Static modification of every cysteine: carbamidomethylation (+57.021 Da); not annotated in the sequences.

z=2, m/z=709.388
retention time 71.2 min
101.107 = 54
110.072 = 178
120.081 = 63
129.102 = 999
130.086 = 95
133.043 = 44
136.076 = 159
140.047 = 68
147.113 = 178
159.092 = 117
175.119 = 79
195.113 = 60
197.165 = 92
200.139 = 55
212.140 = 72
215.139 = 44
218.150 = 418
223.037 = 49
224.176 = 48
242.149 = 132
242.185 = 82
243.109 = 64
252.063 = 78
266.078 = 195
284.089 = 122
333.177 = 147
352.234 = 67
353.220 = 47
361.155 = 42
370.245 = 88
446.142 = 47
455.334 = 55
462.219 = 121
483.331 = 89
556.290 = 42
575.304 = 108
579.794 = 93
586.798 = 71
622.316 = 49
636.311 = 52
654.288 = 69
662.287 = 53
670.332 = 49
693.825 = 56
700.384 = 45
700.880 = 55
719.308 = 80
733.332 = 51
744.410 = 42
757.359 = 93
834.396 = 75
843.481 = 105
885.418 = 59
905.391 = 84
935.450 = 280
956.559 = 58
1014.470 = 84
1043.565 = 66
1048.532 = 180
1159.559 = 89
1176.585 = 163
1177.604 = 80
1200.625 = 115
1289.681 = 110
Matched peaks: 147.11 = y_1; 218.15 = y_2; 333.18 = y_3; 462.22 = y_4; 575.30 = y_5; 834.40 = y_7; 935.45 = y_8; 1048.53 = y_9; 1176.59 = y_10; 1289.68 = y_11; 242.19 = b_2; 370.25 = b_3; 483.33 = b_4; 744.41 = b_6; 843.48 = b_7; 956.56 = b_8; 1200.63 = b_10; 129.10 = y_1-H2O; 130.09 = y_1-NH3; 200.14 = y_2-H2O; 1159.56 = y_10-NH3; 579.79 = y_10-H2O++; 224.18 = b_2-H2O; 352.23 = b_3-H2O; 353.22 = b_3-NH3; 101.11 = a_1; 455.33 = a_4; 700.38 = prec-H2O++; 700.88 = prec-NH3++; 215.14 = int IT; 242.15 = int LQ; 361.16 = int TCV; 133.04 = Imm-C(cam)
Best candidate: KLQITCVIEDAK
Confidence in the match: confident, 99%
Competing matches: none in contention
PTMs: only the fixed ones
Matched intensity: 64%
Bond coverage: 11 of 11
Protein's organism: Nematostella vectensis

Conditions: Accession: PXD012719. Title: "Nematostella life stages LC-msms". Derived from Nematostella vectensis. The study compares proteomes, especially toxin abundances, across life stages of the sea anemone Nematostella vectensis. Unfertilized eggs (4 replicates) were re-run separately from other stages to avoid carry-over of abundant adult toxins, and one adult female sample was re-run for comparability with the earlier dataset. The protein sample was treated with trypsin for digestion. Fragment spectra were generated by HCD and measured on Q Exactive.